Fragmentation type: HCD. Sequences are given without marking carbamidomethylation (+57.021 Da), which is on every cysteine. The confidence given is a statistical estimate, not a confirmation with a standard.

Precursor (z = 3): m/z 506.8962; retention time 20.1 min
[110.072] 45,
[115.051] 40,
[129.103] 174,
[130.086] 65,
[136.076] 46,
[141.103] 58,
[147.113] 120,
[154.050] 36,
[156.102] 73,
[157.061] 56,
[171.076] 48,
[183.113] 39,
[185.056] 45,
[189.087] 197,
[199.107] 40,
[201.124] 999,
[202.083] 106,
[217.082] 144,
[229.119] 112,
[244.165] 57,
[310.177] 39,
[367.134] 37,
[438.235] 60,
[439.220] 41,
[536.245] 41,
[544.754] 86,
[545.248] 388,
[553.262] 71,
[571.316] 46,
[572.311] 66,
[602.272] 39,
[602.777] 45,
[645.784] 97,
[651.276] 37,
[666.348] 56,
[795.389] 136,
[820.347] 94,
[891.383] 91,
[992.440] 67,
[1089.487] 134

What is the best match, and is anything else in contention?
DISNPTAHEN(deam)YEK
Chance of being right: 99%
Alternatives: none close

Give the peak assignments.
* 110.072 = immonium H
* 129.103 = y1-18
* 130.086 = y1-17
* 136.076 = immonium Y
* 147.113 = y1
* 199.107 = internal-PT
* 201.124 = a2
* 202.083 = internal-SN
* 229.119 = b2
* 439.220 = y3
* 536.245 = internal-PTAHE
* 545.248 = y9^2
* 602.272 = y10^2
* 602.777 = y10^2 isotope
* 645.784 = y11^2
* 651.276 = internal-PTAHEN(deam)
* 820.347 = y6
* 891.383 = y7
* 992.440 = y8
* 1089.487 = y9

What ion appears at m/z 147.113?
m/z 147.113 is identified as y1, representing the last residue (K), charge 1+.

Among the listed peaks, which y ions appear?
y1, y3, y6, y7, y8, y9, y10 and y11.

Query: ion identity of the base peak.
The annotation at m/z 201.124 is a2, which stands for the first 2 residues (DI), charge 1+, minus CO.